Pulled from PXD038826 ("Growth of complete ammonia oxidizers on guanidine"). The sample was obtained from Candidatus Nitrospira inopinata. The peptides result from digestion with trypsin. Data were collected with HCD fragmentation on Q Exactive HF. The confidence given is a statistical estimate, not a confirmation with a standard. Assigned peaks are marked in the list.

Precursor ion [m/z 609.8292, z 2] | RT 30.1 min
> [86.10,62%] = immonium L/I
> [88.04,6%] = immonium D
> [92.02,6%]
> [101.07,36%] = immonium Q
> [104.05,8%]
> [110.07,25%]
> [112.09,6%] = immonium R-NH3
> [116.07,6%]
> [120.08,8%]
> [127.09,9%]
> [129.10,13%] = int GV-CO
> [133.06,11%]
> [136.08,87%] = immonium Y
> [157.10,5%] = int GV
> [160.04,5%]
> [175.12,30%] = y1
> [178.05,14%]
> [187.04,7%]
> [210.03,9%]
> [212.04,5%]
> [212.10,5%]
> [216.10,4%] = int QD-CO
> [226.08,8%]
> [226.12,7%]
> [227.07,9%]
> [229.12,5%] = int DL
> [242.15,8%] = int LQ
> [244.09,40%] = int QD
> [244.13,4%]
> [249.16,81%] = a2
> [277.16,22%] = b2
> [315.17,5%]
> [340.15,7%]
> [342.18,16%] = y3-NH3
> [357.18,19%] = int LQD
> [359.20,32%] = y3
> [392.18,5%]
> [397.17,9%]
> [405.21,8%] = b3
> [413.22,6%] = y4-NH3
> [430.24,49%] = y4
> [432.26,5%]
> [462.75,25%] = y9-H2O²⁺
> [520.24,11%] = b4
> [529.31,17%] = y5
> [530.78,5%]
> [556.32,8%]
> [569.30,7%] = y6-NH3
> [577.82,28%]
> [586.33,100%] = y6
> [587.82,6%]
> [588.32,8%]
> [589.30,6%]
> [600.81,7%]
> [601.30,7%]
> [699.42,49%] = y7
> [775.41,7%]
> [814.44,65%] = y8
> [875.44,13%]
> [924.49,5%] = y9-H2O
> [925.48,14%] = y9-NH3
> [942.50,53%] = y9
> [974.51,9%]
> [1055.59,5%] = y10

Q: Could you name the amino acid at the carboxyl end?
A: R = arginine.

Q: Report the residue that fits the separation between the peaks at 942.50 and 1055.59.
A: The distance between the peaks is 113.09, which fits the residue mass of leucine or isoleucine (L/I), 113.08.

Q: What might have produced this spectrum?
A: YLQDLGVAPSR
Conf.: 0.99